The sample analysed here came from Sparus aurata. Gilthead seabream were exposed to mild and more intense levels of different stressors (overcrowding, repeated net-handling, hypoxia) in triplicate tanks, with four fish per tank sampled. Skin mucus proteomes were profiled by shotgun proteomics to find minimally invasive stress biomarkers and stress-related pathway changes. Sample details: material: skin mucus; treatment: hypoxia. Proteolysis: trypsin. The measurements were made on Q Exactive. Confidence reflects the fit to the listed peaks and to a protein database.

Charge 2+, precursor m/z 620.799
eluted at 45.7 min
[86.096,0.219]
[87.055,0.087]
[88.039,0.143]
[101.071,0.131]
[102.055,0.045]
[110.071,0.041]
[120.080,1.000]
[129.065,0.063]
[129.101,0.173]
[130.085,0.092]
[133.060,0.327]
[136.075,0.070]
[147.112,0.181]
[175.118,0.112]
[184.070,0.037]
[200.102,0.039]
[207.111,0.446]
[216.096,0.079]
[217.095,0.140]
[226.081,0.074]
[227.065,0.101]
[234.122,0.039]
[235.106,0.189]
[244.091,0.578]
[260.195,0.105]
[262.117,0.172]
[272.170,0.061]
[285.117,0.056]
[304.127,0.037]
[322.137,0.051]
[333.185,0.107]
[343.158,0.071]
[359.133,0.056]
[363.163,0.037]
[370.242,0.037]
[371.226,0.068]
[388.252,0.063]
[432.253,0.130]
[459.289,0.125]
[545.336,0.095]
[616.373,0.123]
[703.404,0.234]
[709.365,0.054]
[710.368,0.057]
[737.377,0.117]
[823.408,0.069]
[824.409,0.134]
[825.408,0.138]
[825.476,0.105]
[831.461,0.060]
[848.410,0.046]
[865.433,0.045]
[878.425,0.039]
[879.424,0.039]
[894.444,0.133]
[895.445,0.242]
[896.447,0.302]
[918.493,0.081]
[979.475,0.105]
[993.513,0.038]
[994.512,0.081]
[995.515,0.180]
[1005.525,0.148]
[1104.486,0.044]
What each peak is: 147.112 = y1 +K, 260.195 = y2 +L, 388.252 = y3 +Q, 459.289 = y4 +A, 737.377 = y6 +DY, 865.433 = y7 +Q, 979.475 = y8 +N, 262.117 = b2 +FN, 129.101 = y1-18, 130.085 = y1-17, 370.242 = y3-18, 371.226 = y3-17, 848.410 = y7-17, 359.133 = b3-17, 234.122 = a2, 363.163 = int. YAQ, 86.096 = L/I immonium, 87.055 = N immonium, 88.039 = D immonium, 101.071 = Q immonium, 120.080 = F immonium, 136.075 = Y immonium
Peptide call: FNNQDYAQLK (near certain, 99%)
PTMs: none | Calculated monoisotopic mass: 1239.5884 Da | Explained intensity: 38% | Backbone bonds with an ion: 7 of 9 | Protein's organism: Sparus aurata